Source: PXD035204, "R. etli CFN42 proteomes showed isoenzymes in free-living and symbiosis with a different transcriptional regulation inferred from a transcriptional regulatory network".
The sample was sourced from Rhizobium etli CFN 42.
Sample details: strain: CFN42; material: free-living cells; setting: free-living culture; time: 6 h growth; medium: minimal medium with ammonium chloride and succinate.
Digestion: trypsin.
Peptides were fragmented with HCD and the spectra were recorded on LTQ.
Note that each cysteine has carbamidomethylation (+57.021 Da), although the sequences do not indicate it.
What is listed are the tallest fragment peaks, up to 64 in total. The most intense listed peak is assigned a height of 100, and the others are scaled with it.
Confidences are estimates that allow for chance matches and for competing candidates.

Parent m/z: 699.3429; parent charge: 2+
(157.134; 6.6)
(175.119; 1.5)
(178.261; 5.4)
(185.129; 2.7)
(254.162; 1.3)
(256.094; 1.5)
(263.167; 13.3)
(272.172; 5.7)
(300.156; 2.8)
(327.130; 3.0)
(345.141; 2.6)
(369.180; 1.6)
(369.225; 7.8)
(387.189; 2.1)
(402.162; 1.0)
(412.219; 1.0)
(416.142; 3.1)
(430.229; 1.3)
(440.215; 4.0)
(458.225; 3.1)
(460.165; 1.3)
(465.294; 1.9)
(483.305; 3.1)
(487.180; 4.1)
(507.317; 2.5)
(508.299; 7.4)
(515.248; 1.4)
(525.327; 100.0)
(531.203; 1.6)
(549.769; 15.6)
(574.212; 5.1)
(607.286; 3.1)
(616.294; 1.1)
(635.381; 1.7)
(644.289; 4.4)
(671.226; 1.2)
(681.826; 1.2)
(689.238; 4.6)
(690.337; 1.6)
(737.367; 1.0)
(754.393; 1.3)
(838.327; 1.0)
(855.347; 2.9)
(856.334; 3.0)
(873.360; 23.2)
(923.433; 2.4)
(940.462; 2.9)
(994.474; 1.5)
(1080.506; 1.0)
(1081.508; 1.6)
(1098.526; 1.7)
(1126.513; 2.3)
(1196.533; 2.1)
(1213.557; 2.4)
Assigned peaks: 157.134 is a2; 175.119 is y1; 185.129 is b2; 254.162 is y2-H2O; 272.172 is y2; 300.156 is b3; 327.130 is internal-NDP; 345.141 is internal-SAGE; 369.180 is b4-H2O; 387.189 is b4; 416.142 is internal-GEND; 430.229 is a5; 440.215 is b5-H2O; 458.225 is b5; 507.317 is y4-H2O; 508.299 is y4-NH3; 515.248 is b6; 525.327 is y4; 549.769 is y10++; 607.286 is y11++; 616.294 is a7; 644.289 is b7; 690.337 is parent-H2O++; 737.367 is y6-NH3; 754.393 is y6; 855.347 is b9-H2O; 856.334 is b9-NH3; 873.360 is b9; 923.433 is y8-NH3; 940.462 is y8; 994.474 is y9-NH3; 1081.508 is y10-NH3; 1098.526 is y10; 1126.513 is b11; 1196.533 is y11-NH3; 1213.557 is y11
Sequence: AIDSAGENDPRPR
Probability correct: 0.99
Chemical formula: C56H92N20O22
Error: +1.2 ppm
Share of listed intensity explained: 80%
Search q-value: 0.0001
Measured neutral mass: 1396.671 Da